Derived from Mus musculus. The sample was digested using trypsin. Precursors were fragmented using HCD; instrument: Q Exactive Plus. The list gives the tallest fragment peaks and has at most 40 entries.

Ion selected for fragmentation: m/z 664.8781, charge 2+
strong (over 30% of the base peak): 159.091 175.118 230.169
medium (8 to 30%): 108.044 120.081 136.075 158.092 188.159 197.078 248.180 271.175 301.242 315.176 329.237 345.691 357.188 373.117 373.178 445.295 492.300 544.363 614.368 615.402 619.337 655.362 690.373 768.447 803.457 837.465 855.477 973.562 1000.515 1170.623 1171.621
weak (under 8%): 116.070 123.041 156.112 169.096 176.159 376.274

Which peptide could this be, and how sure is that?
1) (tmt)-VYYLSWLR (very strong, 99%)

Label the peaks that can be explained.
y1 +R 175.118 | y6 837.465 | y7 +Y 1000.515 | b1 +(tmt)-V 329.237 | b2 +Y 492.300 | b3 +Y 655.362 | b4 +L 768.447 | b5 +S 855.477 | y1-NH3 158.092 | y2-NH3 271.175 | a1 301.242 | imm(Y) 136.075 | imm(W) 159.091 | whole tag 230.169